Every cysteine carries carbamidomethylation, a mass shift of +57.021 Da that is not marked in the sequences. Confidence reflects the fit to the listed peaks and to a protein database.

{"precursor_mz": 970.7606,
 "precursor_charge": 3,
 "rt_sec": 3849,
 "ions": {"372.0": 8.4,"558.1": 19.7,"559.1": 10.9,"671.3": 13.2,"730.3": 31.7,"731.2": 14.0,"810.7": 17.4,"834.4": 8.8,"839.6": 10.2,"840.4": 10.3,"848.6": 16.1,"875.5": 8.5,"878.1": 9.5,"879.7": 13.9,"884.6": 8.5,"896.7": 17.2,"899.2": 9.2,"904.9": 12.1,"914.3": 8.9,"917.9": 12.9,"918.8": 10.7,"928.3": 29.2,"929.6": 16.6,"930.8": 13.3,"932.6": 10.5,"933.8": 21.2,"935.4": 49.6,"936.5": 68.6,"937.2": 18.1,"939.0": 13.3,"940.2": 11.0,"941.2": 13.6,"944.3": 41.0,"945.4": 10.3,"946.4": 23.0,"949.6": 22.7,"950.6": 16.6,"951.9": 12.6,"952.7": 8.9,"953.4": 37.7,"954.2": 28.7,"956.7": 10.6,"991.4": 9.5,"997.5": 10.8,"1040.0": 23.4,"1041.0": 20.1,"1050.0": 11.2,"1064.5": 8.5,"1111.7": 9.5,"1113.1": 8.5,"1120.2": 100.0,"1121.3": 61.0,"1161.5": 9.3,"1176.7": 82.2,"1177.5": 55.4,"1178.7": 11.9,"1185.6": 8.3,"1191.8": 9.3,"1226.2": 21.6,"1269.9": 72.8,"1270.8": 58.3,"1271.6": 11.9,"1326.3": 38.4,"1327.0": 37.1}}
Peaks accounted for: none
Assignment: not identified
Precursor neutral mass: 2909.260 Da

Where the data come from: The protease here was trypsin. Method used for fragmentation: CID. The fragment scans are low resolution (about ±0.5 m/z).